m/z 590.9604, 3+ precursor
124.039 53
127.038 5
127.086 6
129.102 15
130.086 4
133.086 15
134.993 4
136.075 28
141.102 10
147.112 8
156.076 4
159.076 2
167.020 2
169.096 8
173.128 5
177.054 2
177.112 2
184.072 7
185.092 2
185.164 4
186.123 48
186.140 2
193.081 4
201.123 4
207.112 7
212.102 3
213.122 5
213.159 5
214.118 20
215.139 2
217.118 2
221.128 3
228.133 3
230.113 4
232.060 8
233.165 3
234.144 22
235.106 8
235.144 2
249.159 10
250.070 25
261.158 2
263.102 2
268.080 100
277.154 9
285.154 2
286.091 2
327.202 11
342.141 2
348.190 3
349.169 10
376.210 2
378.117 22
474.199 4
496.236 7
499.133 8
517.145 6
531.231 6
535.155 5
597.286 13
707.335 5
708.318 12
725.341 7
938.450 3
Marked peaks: 147.112 y1, 234.144 y2, 349.169 y3, 496.236 y4, 597.286 y5, 725.341 y6, 938.450 y9, 214.118 b2, 327.202 b3, 129.102 y1-H2O, 130.086 y1-NH3, 217.118 y2-NH3, 707.335 y6-H2O, 708.318 y6-NH3, 186.123 a2, 212.102 internal-AAS-H2O, 230.113 internal-AAS, 285.154 internal-GVQ, 348.190 internal-LYA, 136.075 Y immonium
Peptide call: NVLYAASNGGVQTFDSK
Confidence: 0.99
PTMs: none
Formula: C77H119N21O27
Monoisotopic mass: 1769.8584 Da
Error: +0.5 ppm
Share of listed intensity explained: 37%
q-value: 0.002
Neutral mass: 1769.859 Da
Order not fixed by the main ion series: N1-V2, Y4-N8, G9-V11

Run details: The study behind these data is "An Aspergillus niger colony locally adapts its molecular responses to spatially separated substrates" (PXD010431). The sample material stems from Aspergillus niger. Sample conditions: extract: tryptic peptides. Digestion was done with trypsin. Mass spectrometer used: Q Exactive.